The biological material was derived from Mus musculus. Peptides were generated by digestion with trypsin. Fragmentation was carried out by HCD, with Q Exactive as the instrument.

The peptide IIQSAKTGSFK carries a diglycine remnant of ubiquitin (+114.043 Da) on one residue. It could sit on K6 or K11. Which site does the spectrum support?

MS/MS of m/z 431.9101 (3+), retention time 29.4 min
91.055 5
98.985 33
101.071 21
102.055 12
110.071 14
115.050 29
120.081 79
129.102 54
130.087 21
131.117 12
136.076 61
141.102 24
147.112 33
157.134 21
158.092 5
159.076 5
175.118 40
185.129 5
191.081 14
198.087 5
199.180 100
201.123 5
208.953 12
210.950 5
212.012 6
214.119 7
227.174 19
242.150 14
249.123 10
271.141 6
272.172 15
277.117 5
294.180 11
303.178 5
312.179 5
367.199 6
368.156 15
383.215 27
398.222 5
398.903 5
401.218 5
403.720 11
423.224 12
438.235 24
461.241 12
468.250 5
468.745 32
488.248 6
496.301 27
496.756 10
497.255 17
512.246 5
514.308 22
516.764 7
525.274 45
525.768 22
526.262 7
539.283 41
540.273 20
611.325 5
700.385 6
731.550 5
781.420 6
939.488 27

Looking at y1 at 147.112, y4 at 438.235 and y5 at 539.283, the match is with K6, not with K11. The modification is located at K6, i.e. IIQSAK[+114.0429]TGSFK.

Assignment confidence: 0.99
Ion assignments:
101.07 immonium Q
120.08 immonium F
129.10 y1-H2O
130.09 y1-NH3
147.11 y1
199.18 a2
227.17 b2
294.18 y2
438.24 y4
461.24 y8-H2O²⁺
488.25 internal K[+114.0429]TGS
525.27 y9-H2O²⁺
525.77 y9-NH3²⁺
539.28 y5
781.42 y6
939.49 y8